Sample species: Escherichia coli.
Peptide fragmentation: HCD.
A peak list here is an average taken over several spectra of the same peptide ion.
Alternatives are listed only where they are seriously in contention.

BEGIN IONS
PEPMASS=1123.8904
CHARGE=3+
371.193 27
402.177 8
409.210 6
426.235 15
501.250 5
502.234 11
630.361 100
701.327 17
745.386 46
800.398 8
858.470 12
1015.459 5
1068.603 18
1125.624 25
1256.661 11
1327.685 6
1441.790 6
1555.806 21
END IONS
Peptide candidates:
- LGEAMQAVQFGNPAERN[+0.9840]DIAMGPLIN[+0.9840]AAALER: fair
- LGEAMQAVQFGN[+0.9840]PAERNDIAMGPLIN[+0.9840]AAALER: speculative
The peaks do not settle the modification site.
Protein: Lactaldehyde dehydrogenase (aldA, P25553)
Location: 305-336
Species: Escherichia coli
Ion assignments (first sequence): 371.193 b(4)+ | 402.177 internal-AMQA | 502.234 b(5)+ | 630.361 y(6)+ | 701.327 b(7)+ | 745.386 y(7)+ | 800.398 b(8)+ | 858.470 y(8)+ | 1068.603 y(10)+ | 1125.624 y(11)+ | 1256.661 y(12)+ | 1327.685 y(13)+ | 1555.806 y(15)+